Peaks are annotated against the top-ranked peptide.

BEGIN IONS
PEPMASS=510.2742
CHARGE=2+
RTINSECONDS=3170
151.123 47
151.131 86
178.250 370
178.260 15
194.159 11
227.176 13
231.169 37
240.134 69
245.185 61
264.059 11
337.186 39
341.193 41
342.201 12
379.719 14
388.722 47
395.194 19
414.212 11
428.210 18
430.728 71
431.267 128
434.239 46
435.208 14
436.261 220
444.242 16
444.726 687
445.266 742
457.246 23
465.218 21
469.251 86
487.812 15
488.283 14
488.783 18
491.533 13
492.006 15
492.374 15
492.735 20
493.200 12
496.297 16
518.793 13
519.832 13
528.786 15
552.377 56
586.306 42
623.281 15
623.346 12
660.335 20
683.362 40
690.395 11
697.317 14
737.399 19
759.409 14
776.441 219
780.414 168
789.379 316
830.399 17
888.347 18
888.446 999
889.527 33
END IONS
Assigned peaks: {"231.169": "y2", "586.306": "y5", "683.362": "y6", "780.414": "y7", "240.134": "b3", "337.186": "b4", "434.239": "b5", "660.335": "b7", "789.379": "b8", "888.446": "b9", "342.201": "y3-H2O"}
Candidate peptides: {"APAPPPEEVL": "firm"}
PTMs: none
Elemental formula: C47H74N10O15
Calculated monoisotopic mass: 1018.5335 Da
Bonds covered: 6 of 9
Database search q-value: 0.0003
Protein match: Formin-like protein 3 (FMNL3, Q8IVF7)
Residues: 507-516
Taxon: Homo sapiens
Precursor neutral mass: 1018.534 Da

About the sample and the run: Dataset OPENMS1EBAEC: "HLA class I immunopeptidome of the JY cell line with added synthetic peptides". The sample is from Homo sapiens. Recorded for this sample: strain: JY cell line. No protease digestion was performed before the peptides were measured. How were the ions fragmented? By CID.